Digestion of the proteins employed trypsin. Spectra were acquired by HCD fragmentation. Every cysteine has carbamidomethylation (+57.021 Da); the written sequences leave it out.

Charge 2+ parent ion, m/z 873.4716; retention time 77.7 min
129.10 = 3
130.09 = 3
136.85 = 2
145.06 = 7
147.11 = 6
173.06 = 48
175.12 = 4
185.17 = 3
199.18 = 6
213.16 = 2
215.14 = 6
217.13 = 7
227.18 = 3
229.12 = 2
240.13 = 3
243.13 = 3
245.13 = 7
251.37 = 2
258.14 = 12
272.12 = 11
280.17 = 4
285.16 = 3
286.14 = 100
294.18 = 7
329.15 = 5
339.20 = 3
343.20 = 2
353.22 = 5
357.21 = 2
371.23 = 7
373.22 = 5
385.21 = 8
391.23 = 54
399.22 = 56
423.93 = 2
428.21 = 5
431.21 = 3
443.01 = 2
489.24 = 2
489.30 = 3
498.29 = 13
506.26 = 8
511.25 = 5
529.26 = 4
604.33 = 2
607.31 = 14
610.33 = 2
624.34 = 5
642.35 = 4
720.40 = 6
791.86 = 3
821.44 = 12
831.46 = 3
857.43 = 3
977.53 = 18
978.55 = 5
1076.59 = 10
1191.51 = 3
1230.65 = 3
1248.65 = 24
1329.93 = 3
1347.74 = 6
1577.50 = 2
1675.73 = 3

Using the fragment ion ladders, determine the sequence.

Precursor m/z = 873.4716, charge = 2+, neutral mass = 1744.929 Da.

Start at 19.018 (water plus a proton) and follow the y series from the C-terminus:
y1 147.11: +128.09 = K
y2 294.18: +147.07 = F
y3 391.23: +97.05 = P
y4 506.26: +115.03 = D
y5 607.31: +101.05 = T
y7 821.44: +214.13 = possibly L/I + T (order not shown)
y? 977.53: +156.09 = possibly R, or G + V (order not shown)
y? 1076.59: +99.06 = V
y? 1248.65: +172.06 = possibly D + G (order not shown)
From the final y ion to the whole peptide (MH+): 497.29 = a gap of unknown composition

b series from the N-terminal end, starting value H+ (1.007):
b? 173.06: +172.05 = possibly D + G (order not shown)
b? 286.14: +113.08 = L/I
b? 399.22: +113.08 = L/I
b? 498.29: +99.07 = V

Together the steps give <gap 172.05>LLV<gap 172.06>V<gap 156.09><gap 214.13>TDPFK, with each open stretch written as its mass. L is written for L/I.

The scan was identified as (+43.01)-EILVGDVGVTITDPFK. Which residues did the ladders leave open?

(+43.01)-E weighs 172.048, for the gap of 172.05.
GD weighs 172.048, for the gap of 172.06.
GV weighs 156.090, for the gap of 156.09.
TI weighs 214.132, for the gap of 214.13.
The peptide's calculated mass is 1744.925 Da.

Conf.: 99%
Matched peaks: {"y(1)-H2O+": 129.10, "y(1)-NH3+": 130.09, "a(1)+": 145.06, "y(1)+": 147.11, "b(1)+": 173.06, "internal-LV-CO": 185.17, "internal-IL-CO": 199.18, "internal-LV": 213.16, "internal-TI": 215.14, "internal-PF-CO": 217.13, "internal-IL": 227.18, "internal-PF": 245.13, "a(2)+": 258.14, "internal-VGD": 272.12, "b(2)+": 286.14, "y(2)+": 294.18, "internal-GDVG": 329.15, "internal-VGVT": 357.21, "a(3)+": 371.23, "y(3)-H2O+": 373.22, "internal-LVGD": 385.21, "y(3)+": 391.23, "b(3)+": 399.22, "internal-TITD": 431.21, "y(4)-NH3+": 489.24, "b(4)+": 498.29, "y(4)+": 506.26, "y(5)+": 607.31, "y(7)+": 821.44, "y(9)+": 977.53, "y(10)+": 1076.59, "y(12)+": 1248.65}